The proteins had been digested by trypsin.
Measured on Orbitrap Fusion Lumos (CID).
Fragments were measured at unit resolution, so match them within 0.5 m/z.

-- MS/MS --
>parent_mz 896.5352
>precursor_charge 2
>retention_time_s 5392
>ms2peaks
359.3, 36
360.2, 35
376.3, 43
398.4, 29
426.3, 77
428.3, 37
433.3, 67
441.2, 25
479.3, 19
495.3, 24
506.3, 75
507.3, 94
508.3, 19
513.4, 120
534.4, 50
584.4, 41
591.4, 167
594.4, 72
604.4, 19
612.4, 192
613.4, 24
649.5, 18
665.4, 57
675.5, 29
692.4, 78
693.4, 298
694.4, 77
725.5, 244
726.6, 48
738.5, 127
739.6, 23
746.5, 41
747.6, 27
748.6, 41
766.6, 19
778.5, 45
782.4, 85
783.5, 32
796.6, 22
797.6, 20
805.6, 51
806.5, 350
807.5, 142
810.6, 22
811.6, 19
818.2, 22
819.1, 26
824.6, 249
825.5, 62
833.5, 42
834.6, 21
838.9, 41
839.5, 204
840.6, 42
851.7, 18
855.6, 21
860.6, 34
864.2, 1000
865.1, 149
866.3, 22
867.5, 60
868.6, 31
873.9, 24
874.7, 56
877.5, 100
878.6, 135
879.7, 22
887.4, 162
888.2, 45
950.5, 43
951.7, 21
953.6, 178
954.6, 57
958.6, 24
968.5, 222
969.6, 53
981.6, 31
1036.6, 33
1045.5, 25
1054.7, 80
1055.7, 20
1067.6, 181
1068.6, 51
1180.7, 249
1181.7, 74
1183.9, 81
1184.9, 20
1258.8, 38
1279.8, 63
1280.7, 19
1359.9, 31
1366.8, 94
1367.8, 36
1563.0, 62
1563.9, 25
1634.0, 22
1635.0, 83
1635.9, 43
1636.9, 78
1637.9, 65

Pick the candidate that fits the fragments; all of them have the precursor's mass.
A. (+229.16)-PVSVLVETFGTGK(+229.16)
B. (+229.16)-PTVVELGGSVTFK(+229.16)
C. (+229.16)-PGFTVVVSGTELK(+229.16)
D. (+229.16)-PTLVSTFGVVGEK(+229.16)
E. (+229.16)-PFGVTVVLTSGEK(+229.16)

Answer A: (+229.16)-PVSVLVETFGTGK(+229.16).

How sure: high, 99%
Identified fragments: 359.3 [y1-NH3], 376.3 [y1], 398.4 [a2], 426.3 [b2], 433.3 [y2], 495.3 [b3-H2O], 513.4 [b3], 584.4 [a4], 591.4 [y4], 594.4 [b4-H2O], 612.4 [b4], 613.4 [b4+i], 725.5 [b5], 726.6 [b5+i], 738.5 [y5], 739.6 [y5+i], 796.6 [a6], 806.5 [b6-H2O], 807.5 [b6-H2O+i], 824.6 [b6], 825.5 [b6+i], 839.5 [y6], 840.6 [y6+i], 887.4 [parent-H2O^2], 950.5 [y7-H2O], 953.6 [b7], 954.6 [b7+i], 968.5 [y7], 969.6 [y7+i], 1036.6 [b8-H2O], 1054.7 [b8], 1055.7 [b8+i], 1067.6 [y8], 1068.6 [y8+i], 1180.7 [y9], 1181.7 [y9+i], 1258.8 [b10], 1279.8 [y10], 1280.7 [y10+i], 1359.9 [b11], 1366.8 [y11], 1367.8 [y11+i]